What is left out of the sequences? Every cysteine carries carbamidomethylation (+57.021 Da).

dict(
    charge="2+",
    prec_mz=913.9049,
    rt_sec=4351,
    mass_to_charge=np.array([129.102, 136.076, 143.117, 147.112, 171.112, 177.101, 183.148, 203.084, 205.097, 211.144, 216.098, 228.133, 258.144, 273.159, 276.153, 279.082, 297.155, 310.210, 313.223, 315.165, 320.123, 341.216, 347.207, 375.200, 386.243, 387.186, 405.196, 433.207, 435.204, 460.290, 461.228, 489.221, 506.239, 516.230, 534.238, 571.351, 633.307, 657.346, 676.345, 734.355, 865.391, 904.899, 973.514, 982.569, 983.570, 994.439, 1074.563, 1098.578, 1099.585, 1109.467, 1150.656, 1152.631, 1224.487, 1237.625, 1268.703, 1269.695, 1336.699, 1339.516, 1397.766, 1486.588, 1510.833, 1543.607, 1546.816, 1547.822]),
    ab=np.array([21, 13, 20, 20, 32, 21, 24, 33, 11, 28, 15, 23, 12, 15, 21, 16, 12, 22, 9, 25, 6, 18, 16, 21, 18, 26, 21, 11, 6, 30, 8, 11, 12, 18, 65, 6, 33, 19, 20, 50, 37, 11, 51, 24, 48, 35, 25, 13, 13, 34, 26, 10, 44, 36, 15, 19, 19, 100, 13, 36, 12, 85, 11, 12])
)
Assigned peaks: 147.112 is y1, 276.153 is y2, 405.196 is y3, 534.238 is y4, 633.307 is y5, 734.355 is y6, 865.391 is y7, 994.439 is y8, 1109.467 is y9, 1224.487 is y10, 1339.516 is y11, 1486.588 is y12, 1543.607 is y13, 171.112 is b2, 341.216 is b4, 129.102 is y1-H2O, 258.144 is y2-H2O, 387.186 is y3-H2O, 516.230 is y4-H2O, 143.117 is a2, 313.223 is a4, 904.899 is prec-H2O++, 177.101 is internal GF-CO, 205.097 is internal GF, 228.133 is internal GLG, 320.123 is internal GFD, 375.200 is internal GLGF, 433.207 is internal LGFD
Proposed sequence: LGLGFDDDEMTVEEEK
Chance of being right: 0.99
Mods: none; Chemical formula: C77H119N17O32S; Monoisotopic mass: 1825.7928 Da; Precursor error: +1.4 ppm; Matched intensity: 55%; Bonds covered: 14 of 15; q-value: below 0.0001; Protein: Heat shock protein 83 (A0A7M7J988); Position in protein: 684-699; Neutral mass: 1825.795 Da; Residues the ladder does not order: L1-G2

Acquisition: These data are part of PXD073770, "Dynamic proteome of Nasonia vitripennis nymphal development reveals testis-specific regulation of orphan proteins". The sample was obtained from Nasonia vitripennis. Proteins were subjected to digestion with trypsin. Mass spectrometer: Q Exactive HF.